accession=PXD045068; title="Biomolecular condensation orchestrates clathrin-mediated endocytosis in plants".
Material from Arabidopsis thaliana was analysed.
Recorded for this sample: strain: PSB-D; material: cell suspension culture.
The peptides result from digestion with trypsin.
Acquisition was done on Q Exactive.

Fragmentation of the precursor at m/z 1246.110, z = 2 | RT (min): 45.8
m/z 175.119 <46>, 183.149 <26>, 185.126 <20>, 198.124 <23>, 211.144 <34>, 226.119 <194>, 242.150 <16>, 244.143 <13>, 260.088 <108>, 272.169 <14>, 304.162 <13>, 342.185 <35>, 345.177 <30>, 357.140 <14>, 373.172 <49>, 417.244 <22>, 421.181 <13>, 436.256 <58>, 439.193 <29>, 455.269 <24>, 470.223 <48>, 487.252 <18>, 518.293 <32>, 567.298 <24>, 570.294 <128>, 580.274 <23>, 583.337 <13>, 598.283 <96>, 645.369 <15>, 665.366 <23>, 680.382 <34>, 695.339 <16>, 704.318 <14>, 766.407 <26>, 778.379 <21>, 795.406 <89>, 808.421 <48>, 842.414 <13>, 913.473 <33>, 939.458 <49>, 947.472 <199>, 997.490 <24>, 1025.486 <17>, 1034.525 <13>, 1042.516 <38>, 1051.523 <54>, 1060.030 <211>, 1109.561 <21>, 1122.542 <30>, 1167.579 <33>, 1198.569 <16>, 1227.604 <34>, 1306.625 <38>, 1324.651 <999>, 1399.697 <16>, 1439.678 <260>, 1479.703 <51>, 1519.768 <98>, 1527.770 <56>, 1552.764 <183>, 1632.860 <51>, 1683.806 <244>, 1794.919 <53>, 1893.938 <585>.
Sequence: SGDLPQPIMLDPGQEFTFTIER (confident)
Chemical formula: C111H171N27O36S; Monoisotopic mass: 2490.2101 Da; Backbone bonds with an ion: 18 of 21; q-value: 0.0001; Neutral mass: 2490.205 Da; Order taken from the database: S1-D3, G13-Q14
What each peak is: 175.119 = y1, 183.149 = int. LP-CO, 198.124 = int. PQ-CO, 211.144 = int. LP, 226.119 = int. PQ, 260.088 = b3, 304.162 = y2, 342.185 = int. PIM, 345.177 = a4, 373.172 = b4, 417.244 = y3, 436.256 = int. LPQP, 455.269 = int. PIML, 470.223 = b5, 518.293 = y4, 567.298 = int. PQPIM, 570.294 = int. PIMLD, 580.274 = b6-H2O, 598.283 = b6, 665.366 = y5, 680.382 = int. PQPIML, 695.339 = b7, 766.407 = y6, 808.421 = b8, 842.414 = y14++, 913.473 = y7, 939.458 = b9, 947.472 = y16++, 1025.486 = y8-NH3, 1034.525 = b10-H2O, 1042.516 = y8, 1051.523 = y18-NH3++, 1060.030 = y18++, 1167.579 = b11, 1227.604 = y10, 1324.651 = y11, 1439.678 = y12, 1552.764 = y13, 1683.806 = y14, 1893.938 = y16